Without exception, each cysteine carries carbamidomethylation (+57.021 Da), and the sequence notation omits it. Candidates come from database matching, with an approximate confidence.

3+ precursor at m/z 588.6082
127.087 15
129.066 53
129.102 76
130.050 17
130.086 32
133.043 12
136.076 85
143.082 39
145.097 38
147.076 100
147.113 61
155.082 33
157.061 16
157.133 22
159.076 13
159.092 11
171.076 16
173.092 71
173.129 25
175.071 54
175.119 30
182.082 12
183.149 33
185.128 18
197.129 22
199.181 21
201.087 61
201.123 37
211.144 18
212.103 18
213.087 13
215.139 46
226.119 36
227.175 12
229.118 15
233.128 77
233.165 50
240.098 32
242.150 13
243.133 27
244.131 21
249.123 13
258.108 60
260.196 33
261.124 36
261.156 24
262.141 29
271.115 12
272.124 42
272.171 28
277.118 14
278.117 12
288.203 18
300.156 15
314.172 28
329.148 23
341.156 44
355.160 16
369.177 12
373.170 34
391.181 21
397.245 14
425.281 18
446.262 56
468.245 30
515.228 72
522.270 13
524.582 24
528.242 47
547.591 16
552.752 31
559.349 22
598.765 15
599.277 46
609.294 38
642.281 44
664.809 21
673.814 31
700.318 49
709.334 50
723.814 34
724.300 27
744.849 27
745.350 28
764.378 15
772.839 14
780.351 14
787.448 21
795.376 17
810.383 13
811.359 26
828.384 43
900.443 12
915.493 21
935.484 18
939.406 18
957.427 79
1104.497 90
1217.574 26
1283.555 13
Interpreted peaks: 147.113 (y1+), 262.141 (y2+), 391.181 (y3+), 528.242 (y4+), 599.277 (y5+), 828.384 (y7+), 957.427 (y8+), 1104.497 (y9+), 552.752 (y9++), 1217.574 (y10+), 609.294 (y10++), 673.814 (y11++), 709.334 (y12++), 744.849 (y13++), 795.376 (y14++), 175.071 (b2+), 129.102 (y1-H2O+), 130.086 (y1-NH3+), 244.131 (y2-H2O+), 373.170 (y3-H2O+), 811.359 (y7-NH3+), 664.809 (y11-H2O++), 157.061 (b2-H2O+), 258.108 (b3-H2O+), 329.148 (b4-H2O+), 147.076 (a2+), 272.124 (int. AAE), 314.172 (int. AEL), 745.350 (y13++ iso1)
Proposed peptide: SSTAAELFEQTAHEDK
How sure: very strong, 99%
PTMs: none
Calculated monoisotopic mass: 1762.8010 Da
Intensity explained: 39%
Bond coverage: 13 of 15
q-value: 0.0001

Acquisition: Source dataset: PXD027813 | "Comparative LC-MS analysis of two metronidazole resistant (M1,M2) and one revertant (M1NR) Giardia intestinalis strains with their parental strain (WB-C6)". This one is from Giardia lamblia ATCC 50803. Experimental condition: material: trophozoite cells; medium: TYI-S-33; strain: WB-C6; genotype: parental, metronidazole sensitive. Proteins were proteolysed with trypsin. Instrument: Q Exactive Plus, HCD.